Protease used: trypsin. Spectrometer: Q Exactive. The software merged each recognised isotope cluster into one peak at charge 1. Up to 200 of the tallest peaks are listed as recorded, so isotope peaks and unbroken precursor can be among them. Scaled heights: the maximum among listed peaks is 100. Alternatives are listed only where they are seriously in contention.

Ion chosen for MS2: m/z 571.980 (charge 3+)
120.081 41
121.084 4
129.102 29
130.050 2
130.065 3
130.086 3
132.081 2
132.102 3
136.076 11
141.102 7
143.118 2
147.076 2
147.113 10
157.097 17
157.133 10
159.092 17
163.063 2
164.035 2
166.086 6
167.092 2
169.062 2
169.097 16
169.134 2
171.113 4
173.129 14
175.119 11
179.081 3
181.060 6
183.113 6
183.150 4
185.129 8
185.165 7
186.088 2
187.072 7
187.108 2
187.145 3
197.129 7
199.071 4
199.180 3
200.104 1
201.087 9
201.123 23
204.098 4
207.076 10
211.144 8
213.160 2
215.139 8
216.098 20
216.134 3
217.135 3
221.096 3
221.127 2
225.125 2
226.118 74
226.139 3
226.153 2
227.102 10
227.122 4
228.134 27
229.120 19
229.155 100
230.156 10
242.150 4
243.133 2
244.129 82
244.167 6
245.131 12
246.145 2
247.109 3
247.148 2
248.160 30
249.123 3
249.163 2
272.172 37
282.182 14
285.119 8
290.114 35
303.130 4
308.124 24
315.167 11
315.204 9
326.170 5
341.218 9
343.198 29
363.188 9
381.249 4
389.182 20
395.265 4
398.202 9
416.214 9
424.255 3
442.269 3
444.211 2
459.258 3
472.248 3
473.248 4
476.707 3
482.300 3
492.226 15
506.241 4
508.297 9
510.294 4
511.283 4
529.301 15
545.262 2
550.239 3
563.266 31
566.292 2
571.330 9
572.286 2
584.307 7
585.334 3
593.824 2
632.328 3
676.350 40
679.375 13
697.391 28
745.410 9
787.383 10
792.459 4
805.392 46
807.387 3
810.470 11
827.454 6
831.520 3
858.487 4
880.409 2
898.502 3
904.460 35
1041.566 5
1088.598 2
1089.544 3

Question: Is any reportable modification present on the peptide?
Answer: No modification to report.

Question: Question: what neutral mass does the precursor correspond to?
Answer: 1712.918 Da [(m/z − 1.00728) × 3].

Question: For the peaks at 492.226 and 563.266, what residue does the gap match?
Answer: Observed 71.040, residue mass 71.037, matched to alanine (A).

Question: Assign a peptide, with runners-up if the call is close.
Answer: SQSLLPAIVELAEDTK (prob. 0.99)

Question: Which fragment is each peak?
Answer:
- 805.392: y7
- 676.350: y6
- 904.460: y8
- 563.266: y5
- 248.160: y2
- 129.102: y1-H2O
- 697.391: b7
- 216.098: b2
- 492.226: y4
- 529.301: b5
- 282.182: LPA internal
- 679.375: b7-H2O
- 810.470: b8
- 787.383: y7-H2O
- 147.113: y1
- 363.188: y3
- 398.202: b4-H2O
- 416.214: b4
- 285.119: b3-H2O
- 792.459: b8-H2O
- 381.249: PAIV internal
- 511.283: b5-H2O
- 303.130: b3
- 199.071: b2-NH3
- 395.265: LLPA internal
- 510.294: PAIVE internal
- 442.269: QSLL internal
- 130.086: y1-NH3
- 249.163: y2 M+1
- 545.262: y5-H2O

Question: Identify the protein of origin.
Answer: Phosphatase PP2A regulatory subunit A/Splicing factor 3B subunit 1-like HEAT repeat domain-containing protein (NEMVEDRAFT_v1g237453, A7SRI7), residues 401 to 416.

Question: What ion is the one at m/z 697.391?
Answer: Ion: b7. m/z: 697.391. Corresponds to the first 7 residues (SQSLLPA), charge 1+.

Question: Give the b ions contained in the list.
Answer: b2, b3, b4, b5, b7 and b8.

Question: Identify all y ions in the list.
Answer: y1, y2, y3, y4, y5, y6, y7 and y8.